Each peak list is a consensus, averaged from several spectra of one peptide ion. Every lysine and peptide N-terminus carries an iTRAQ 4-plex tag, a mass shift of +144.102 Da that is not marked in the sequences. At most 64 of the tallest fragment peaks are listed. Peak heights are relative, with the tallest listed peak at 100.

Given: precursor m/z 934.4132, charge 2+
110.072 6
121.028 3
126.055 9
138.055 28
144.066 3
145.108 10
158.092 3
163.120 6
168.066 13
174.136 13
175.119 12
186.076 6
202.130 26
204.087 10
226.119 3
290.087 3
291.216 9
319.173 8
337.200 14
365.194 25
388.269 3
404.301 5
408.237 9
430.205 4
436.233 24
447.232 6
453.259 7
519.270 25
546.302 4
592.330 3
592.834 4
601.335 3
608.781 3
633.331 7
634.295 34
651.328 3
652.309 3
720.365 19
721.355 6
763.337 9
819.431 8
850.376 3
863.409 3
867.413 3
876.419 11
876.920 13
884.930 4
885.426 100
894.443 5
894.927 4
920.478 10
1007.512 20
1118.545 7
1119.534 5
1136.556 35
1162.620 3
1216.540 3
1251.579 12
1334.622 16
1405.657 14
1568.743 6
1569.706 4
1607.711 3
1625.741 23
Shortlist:
1. GYAT[+79.9663]DESTVSSVQGSR (0.99)
Modified residues: phosphorylation on T4; Elemental formula: C70[13C]3H119N21[15N]O33P; Calculated monoisotopic mass: 1866.8119 Da; Intensity explained: 68%; Backbone bonds with an ion: 14 of 15; Source protein: RNA-binding protein FXR1 (Fxr1, Q61584); Residues: 395-410
Assigned peaks: precursor-H3PO4++ at 885.426, y11 at 1136.556, b5-H3PO4 at 634.295, b1 at 202.130, b2 at 365.194, b4-H3PO4 at 519.270, b3 at 436.233, y10 at 1007.512, y7 at 720.365, y13-H3PO4 at 1334.622, y14-H3PO4 at 1405.657, a2 at 337.200, a1 at 174.136, y12 at 1251.579, y1 at 175.119, whole tag at 145.108, y9 at 920.478, b6-H3PO4 at 763.337, a3 at 408.237, y3 at 319.173, y8 at 819.431, y11-H2O at 1118.545, y6 at 633.331, y4 at 447.232, y11-NH3 at 1119.534, y4-NH3 at 430.205, y5 at 546.302, b7-H3PO4 at 850.376, y1-NH3 at 158.092

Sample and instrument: Source organism: Mus musculus. Fragmented using HCD.